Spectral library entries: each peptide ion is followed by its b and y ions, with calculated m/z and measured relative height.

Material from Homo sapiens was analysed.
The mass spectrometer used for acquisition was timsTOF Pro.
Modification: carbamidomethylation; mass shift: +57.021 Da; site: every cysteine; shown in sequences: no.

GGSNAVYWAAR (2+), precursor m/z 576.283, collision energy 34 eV
387.162	0.47 (b_5)
503.272	0.22 (y_4)
666.336	1.00 (y_5)
765.404	0.41 (y_6)
836.441	0.35 (y_7)
950.484	0.31 (y_8)
1037.516	0.23 (y_9)

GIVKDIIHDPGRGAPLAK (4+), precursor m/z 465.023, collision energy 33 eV
398.276	0.53 (b_4)
433.764	1.00 (y_9^2)
491.277	0.50 (y_10^2)
513.303	0.92 (b_5)
544.809	0.77 (b_10^2)
556.345	0.39 (y_6)
559.807	0.74 (y_11^2)
616.349	0.75 (y_12^2)
626.387	0.80 (b_6)
651.370	0.08 (b_12^2)
679.881	0.68 (b_13^2)
739.471	0.58 (b_7)
866.521	0.97 (y_9)
981.548	0.08 (y_10)
991.557	0.61 (b_9)

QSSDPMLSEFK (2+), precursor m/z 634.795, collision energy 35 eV
216.098	0.27 (b_2)
294.181	0.47 (y_2)
423.224	0.41 (y_3)
510.256	0.53 (y_4)
623.340	0.88 (y_5)
754.380	0.95 (y_6)
851.433	0.78 (y_7)
966.460	1.00 (y_8)
1053.492	0.46 (y_9)

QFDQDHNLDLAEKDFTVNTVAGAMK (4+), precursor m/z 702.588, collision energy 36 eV
386.156	0.58 (b_6^2)
391.161	0.41 (b_3)
406.212	0.34 (y_4)
477.249	1.00 (y_5)
576.317	0.56 (y_6)
634.247	0.74 (b_5)
677.365	0.87 (y_7)
691.361	0.66 (y_13^2)
771.306	0.34 (b_6)
791.401	0.63 (y_15^2)
791.408	0.28 (y_8)
847.943	0.73 (y_16^2)
890.476	0.66 (y_9)
991.524	0.61 (y_10)
1008.969	0.74 (b_17^2)
1138.593	0.48 (y_11)
1426.623	0.32 (b_12)

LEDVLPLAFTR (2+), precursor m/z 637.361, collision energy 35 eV
243.134	0.49 (b_2)
358.161	1.00 (b_3)
423.235	0.36 (y_3)
457.229	0.48 (b_4)
494.272	0.37 (y_4)
607.356	0.26 (y_5)
704.409	0.76 (y_6)
817.493	0.28 (y_7)
916.561	0.39 (y_8)
1031.588	0.30 (y_9)
1160.631	0.34 (y_10)

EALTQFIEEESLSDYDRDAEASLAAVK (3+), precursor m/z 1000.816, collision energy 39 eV
415.219	0.89 (b_4)
543.277	0.99 (b_5)
659.409	1.00 (y_7)
690.346	0.80 (b_6)
805.886	0.90 (y_15^2)
905.945	0.36 (y_17^2)
970.466	0.66 (y_18^2)
1034.987	0.95 (y_19^2)
1099.508	0.36 (y_20^2)
1156.050	0.67 (y_21^2)

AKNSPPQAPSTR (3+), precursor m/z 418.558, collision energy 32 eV
276.167	0.46 (y_2)
314.182	0.24 (b_3)
470.746	0.84 (y_9^2)
498.267	0.80 (b_5)
527.767	1.00 (y_10^2)
659.347	0.52 (y_6)
794.416	0.52 (b_8)
1054.528	0.54 (y_10)

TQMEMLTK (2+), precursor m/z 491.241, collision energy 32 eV
248.160	0.62 (y_2)
361.245	0.36 (y_3)
492.285	0.22 (y_4)
621.328	0.32 (y_5)
752.368	1.00 (y_6)
880.427	0.34 (y_7)